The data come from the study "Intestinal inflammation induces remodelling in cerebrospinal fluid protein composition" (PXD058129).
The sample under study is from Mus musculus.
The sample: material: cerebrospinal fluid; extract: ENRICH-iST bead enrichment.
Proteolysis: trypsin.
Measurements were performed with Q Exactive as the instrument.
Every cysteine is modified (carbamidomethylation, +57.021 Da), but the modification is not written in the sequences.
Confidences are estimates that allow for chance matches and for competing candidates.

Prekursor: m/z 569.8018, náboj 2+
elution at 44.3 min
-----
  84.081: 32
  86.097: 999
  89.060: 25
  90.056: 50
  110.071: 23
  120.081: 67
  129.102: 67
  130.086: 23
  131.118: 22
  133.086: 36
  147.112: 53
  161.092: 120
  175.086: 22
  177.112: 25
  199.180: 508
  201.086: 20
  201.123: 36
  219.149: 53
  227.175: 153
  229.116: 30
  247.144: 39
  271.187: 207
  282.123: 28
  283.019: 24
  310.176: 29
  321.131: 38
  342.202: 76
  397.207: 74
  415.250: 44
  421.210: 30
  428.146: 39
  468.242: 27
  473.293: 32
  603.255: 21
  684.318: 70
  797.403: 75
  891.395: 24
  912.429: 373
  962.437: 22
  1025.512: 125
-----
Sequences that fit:
* ILDLDTASYK	very strong, 99%
Elemental formula: C51H83N11O18 | Intensity explained: 73% | Bond coverage: 8 of 9 | Precursor neutral mass: 1137.589 Da
Explained peaks:
- imm. K-NH3, 84.081
- imm. L/I, 86.097
- y1-H2O, 129.102
- y1-NH3, 130.086
- y1, 147.112
- a2, 199.180
- internal LD-CO, 201.123
- b2, 227.175
- internal LD, 229.116
- y2, 310.176
- b3, 342.202
- y3, 397.207
- y4, 468.242
- y6, 684.318
- y7, 797.403
- y8, 912.429
- y9, 1025.512